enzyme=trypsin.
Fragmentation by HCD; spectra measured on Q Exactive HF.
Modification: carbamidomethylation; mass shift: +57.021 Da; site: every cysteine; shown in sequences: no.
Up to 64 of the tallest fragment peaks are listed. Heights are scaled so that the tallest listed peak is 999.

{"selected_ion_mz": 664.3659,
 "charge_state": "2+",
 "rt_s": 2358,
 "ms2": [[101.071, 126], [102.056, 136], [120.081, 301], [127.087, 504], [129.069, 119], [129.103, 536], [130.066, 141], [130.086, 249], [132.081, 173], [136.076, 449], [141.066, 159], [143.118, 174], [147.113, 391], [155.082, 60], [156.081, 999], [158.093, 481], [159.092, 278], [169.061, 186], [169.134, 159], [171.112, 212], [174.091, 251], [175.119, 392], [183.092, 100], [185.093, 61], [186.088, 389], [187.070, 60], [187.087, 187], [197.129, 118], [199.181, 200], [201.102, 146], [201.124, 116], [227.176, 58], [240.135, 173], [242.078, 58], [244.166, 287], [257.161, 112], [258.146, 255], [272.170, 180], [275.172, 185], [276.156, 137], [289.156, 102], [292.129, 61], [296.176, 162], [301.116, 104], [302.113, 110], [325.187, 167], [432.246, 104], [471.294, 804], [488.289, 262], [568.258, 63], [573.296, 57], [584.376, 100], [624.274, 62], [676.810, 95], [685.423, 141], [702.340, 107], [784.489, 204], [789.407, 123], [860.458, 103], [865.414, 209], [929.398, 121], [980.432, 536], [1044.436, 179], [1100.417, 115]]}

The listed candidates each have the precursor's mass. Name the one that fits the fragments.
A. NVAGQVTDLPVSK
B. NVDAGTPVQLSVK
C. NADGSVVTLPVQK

Choice C (NADGSVVTLPVQK).

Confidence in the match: secure
Peaks accounted for: immonium Q at 101.071, y1-H2O at 129.103, y1-NH3 at 130.086, y1 at 147.113, a2 at 158.093, b2-NH3 at 169.061, b2 at 186.088, y2-H2O at 257.161, y2-NH3 at 258.146, y2 at 275.172, b3 at 301.116, int(PVQ) at 325.187, y4 at 471.294, y5 at 584.376, y6 at 685.423, y7 at 784.489